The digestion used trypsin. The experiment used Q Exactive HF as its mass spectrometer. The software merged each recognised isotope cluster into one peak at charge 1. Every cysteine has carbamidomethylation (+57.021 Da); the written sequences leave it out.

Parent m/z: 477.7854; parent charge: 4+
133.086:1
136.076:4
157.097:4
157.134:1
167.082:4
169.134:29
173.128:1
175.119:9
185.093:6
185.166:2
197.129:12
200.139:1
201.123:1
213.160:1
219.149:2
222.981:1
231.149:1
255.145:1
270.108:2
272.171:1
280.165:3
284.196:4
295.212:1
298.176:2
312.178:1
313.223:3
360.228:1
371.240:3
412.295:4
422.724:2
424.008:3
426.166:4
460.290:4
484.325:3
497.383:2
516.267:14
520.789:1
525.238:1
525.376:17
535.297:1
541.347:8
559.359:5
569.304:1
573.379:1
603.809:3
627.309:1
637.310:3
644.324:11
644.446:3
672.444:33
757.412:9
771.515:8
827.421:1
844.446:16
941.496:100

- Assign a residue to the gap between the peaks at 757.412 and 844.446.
  The observed gap, 87.034, agrees with the residue mass of serine (S), 87.032.

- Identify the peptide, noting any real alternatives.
  KAIVIFVPVPSLQGFHR [0.99]

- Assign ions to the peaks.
  m/z 157.097: internal PS-CO
m/z 167.082: internal PS-H2O
m/z 169.134: internal VP-CO
m/z 173.128: internal SL-CO
m/z 175.119: y1
m/z 185.093: internal PS
m/z 185.166: internal IV-CO
m/z 197.129: internal VP
m/z 200.139: b2
m/z 201.123: internal SL
m/z 213.160: internal IV
m/z 280.165: internal PSL-H2O
m/z 284.196: internal AIV
m/z 295.212: b3-H2O
m/z 298.176: internal PSL
m/z 312.178: y2
m/z 313.223: b3
m/z 360.228: internal VIF
m/z 412.295: b4
m/z 422.724: y7^2
m/z 484.325: b9^2
m/z 497.383: a5
m/z 516.267: y4
m/z 520.789: y9^2
m/z 525.376: b5
m/z 569.304: y10^2
m/z 627.309: y5-NH3
m/z 644.324: y5
m/z 644.446: a6
m/z 672.444: b6
m/z 757.412: y6
m/z 771.515: b7
m/z 827.421: y7-NH3
m/z 844.446: y7
m/z 941.496: y8

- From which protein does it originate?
  40S ribosomal protein S7 (BJF96_g3315, A0A2J8D313), residues 60 to 76.

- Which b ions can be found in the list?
  b2, b3, b4, b5, b6, b7 and b9.

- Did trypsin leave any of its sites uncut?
  Yes; the enzyme missed 1, after K1.